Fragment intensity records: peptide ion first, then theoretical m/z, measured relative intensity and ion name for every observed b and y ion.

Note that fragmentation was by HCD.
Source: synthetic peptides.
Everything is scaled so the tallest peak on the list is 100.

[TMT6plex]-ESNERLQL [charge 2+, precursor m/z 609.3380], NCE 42
772.4312 (30) y(6);
689.3303 (90) b(4);
658.3882 (8) y(5);
560.2878 (93) b(3);
543.7907 (32) b(7)++;
529.3456 (33) y(4);
479.7614 (12) b(6)++;
446.2448 (73) b(2);
423.2194 (100) b(5)++;
260.1605 (23) y(2);
132.1019 (40) y(1)

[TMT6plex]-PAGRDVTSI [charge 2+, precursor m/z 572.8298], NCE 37
1013.5577 (2) b(8);
926.5257 (3) b(7);
825.4780 (2) b(6);
818.4366 (10) y(8);
747.3995 (7) y(7);
726.4096 (3) b(5);
611.3827 (2) b(4);
507.2825 (41) b(8)++;
463.7665 (24) b(7)++;
413.2426 (10) b(6)++;
398.2601 (16) b(2);
363.7084 (100) b(5)++;
327.2230 (2) b(1);
320.1816 (7) y(3);
306.1950 (16) b(4)++;
219.1339 (46) y(2);
132.1019 (16) y(1)

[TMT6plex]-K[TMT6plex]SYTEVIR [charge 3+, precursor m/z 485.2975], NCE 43
1067.6138 (6) b(5);
938.5712 (1) b(4);
867.4570 (10) y(7);
780.4250 (4) y(6);
640.3867 (4) b(7)++;
617.3617 (8) y(5);
587.4281 (2) b(1);
583.8447 (11) b(6)++;
534.3105 (92) b(5)++;
516.3140 (6) y(4);
469.7892 (33) b(4)++;
419.2654 (19) b(3)++;
387.2714 (21) y(3);
337.7337 (11) b(2)++;
294.2177 (8) b(1)++;
288.2030 (8) y(2);
175.1190 (100) y(1)

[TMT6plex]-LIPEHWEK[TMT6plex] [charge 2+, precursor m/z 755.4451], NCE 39
1167.6360 (4) y(7);
1134.6145 (1) b(7);
1054.5519 (34) y(6);
1005.5719 (2) b(6);
957.4991 (3) y(5);
828.4565 (15) y(4);
819.4926 (6) b(5);
691.3976 (28) y(3);
682.4337 (9) b(4);
584.3217 (2) y(7)++;
527.7796 (7) y(6)++;
505.3183 (22) y(2);
456.3383 (51) b(2);
414.7319 (7) y(4)++;
376.2757 (26) y(1);
343.2543 (100) b(1)

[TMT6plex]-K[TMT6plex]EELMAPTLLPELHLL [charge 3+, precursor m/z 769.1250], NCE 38
1584.9435 (5) b(10);
1471.8595 (3) b(9);
1358.7754 (3) b(8);
1160.6749 (19) b(6);
1145.6929 (2) y(10);
1089.6378 (11) b(5);
962.5651 (2) b(13)++;
958.5974 (7) b(4);
906.0231 (9) b(12)++;
845.5133 (4) b(3);
841.5018 (1) b(11)++;
834.5084 (2) y(7);
792.9754 (56) b(10)++;
736.4333 (100) b(9)++;
721.4243 (11) y(6);
679.8914 (89) b(8)++;
629.3675 (10) b(7)++;
587.4281 (3) b(1);
580.8411 (71) b(6)++;
545.3226 (43) b(5)++;
495.3289 (4) y(4);
479.8023 (24) b(4)++;
474.2999 (1) y(8)++;
423.2603 (24) b(3)++;
382.2449 (20) y(3);
358.7390 (6) b(2)++;
294.2177 (2) b(1)++;
245.1860 (4) y(2)